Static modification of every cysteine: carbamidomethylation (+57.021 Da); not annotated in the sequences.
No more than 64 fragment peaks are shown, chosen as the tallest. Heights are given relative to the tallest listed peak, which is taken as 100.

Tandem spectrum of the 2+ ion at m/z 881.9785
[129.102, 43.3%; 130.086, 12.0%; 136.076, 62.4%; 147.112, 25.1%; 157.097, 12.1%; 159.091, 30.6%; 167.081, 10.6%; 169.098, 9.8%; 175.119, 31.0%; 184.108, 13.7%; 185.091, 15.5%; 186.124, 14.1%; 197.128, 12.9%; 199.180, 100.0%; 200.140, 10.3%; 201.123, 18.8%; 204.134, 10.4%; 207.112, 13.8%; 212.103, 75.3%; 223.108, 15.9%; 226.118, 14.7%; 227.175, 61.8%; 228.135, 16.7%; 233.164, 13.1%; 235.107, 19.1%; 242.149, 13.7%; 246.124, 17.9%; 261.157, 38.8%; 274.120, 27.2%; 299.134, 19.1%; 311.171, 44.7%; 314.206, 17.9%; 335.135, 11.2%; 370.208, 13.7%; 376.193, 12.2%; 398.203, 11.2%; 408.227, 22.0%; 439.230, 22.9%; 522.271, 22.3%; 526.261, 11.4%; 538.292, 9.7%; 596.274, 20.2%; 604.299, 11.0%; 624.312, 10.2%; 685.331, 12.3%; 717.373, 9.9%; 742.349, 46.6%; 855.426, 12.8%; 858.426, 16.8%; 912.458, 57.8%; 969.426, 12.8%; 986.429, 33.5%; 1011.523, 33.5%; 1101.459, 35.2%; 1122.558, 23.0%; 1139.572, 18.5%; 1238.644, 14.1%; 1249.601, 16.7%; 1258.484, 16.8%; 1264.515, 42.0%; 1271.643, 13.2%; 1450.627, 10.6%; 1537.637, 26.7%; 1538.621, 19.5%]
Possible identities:
1) LLSPNVQVGIGYNFNK [secure, 99%]
PTMs: none
Molecular formula: C81H127N21O23
Calculated monoisotopic mass: 1761.9414 Da
Mass error: +0.6 ppm
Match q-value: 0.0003
Precursor neutral mass: 1761.942 Da
Order not shown by the fragments: P4-N5
Fragment matches: 199.18 (a2) | 136.08 (imm(Y)) | 227.18 (b2) | 912.46 (y8) | 742.35 (y6) | 311.17 (PNV internal) | 129.10 (y1-H2O) | 261.16 (y2) | 1011.52 (y9) | 147.11 (y1) | 1122.56 (y10-NH3) | 439.23 (PNVQ internal) | 522.27 (y4) | 408.23 (y3) | 299.13 (SPN internal) | 1139.57 (y10) | 314.21 (b3) | 228.14 (GIG internal) | 1238.64 (y11) | 855.43 (y7) | 685.33 (y5) | 130.09 (y1-NH3) | 398.20 (SPNV internal) | 335.14 (GYN internal)
Probable second peptide in the scan: LISWYDNEFGYSNR, 2+, precursor 882.41. Ions: 175.12 (y1) | 376.19 (y3) | 596.27 (y5) | 986.43 (y8) | 1101.46 (y9) | 1264.52 (y10) | 1537.64 (y12)

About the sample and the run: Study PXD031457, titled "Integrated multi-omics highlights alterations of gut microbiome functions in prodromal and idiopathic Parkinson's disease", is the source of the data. Experimental condition: organism: human gut metagenome; material: feces. Digestion was done with trypsin. Mass spectrometer: Q Exactive HF.